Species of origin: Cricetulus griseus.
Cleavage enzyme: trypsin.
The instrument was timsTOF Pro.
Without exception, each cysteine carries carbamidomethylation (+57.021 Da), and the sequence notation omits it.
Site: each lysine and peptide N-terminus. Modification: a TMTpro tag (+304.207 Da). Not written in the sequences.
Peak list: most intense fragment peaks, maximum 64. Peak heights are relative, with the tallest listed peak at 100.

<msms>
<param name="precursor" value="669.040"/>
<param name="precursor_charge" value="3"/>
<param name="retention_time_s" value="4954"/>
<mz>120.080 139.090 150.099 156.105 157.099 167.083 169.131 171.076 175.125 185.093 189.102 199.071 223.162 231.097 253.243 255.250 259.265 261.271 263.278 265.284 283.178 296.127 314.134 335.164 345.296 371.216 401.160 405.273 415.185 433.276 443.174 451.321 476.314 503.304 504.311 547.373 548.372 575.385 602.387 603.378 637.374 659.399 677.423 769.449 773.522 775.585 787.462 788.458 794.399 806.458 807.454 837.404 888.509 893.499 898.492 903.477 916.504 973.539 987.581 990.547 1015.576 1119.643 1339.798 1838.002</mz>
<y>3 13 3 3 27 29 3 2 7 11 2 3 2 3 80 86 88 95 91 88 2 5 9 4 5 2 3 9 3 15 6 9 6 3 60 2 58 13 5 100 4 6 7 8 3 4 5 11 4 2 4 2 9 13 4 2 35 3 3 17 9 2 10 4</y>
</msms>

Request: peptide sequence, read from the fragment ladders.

The precursor has m/z 669.040 and charge 3+, which gives a neutral mass of 2004.098 Da.

Reading from the C-terminal end, the y series starts at water plus a proton (19.018):
y1 451.321: +432.303 = K(+304.21)
y2 548.372: +97.051 = P
y3 677.423: +129.051 = E
y4 806.458: +129.035 = E
y5 893.499: +87.041 = S
y6 990.547: +97.048 = P
The gap from the last y ion to the whole peptide (MH+) is 1014.56, which corresponds to residues left unassigned

Take a proton (1.007) as the start and read the b series from the N-terminus:
b1 433.276: +432.269 = Q with the terminal +304.21
b2 504.311: +71.035 = A
b3 603.378: +99.067 = V
b5 787.462: +184.084 = perhaps P + S (order unknown)
b6 916.504: +129.042 = E
b7 1015.576: +99.072 = V

Sequence with mass gaps: QAV[gap 184.084]EVPSEEPK.

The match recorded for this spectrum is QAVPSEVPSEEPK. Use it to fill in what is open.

- PS: calculated 184.085, observed 184.084
The peptide's calculated mass is 2004.102 Da.

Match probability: 99%
Peak assignments:
451.32,y1+
548.37,y2+
677.42,y3+
806.46,y4+
893.50,y5+
990.55,y6+
433.28,b1+
504.31,b2+
603.38,b3+
787.46,b5+
916.50,b6+
1015.58,b7+
659.40,y3-H2O+
788.46,y4-H2O+
769.45,b5-H2O+
898.49,b6-H2O+
405.27,a1+
476.31,a2+
575.39,a3+
888.51,a6+
987.58,a7+
296.13,PSE-H2O internal
314.13,PSE internal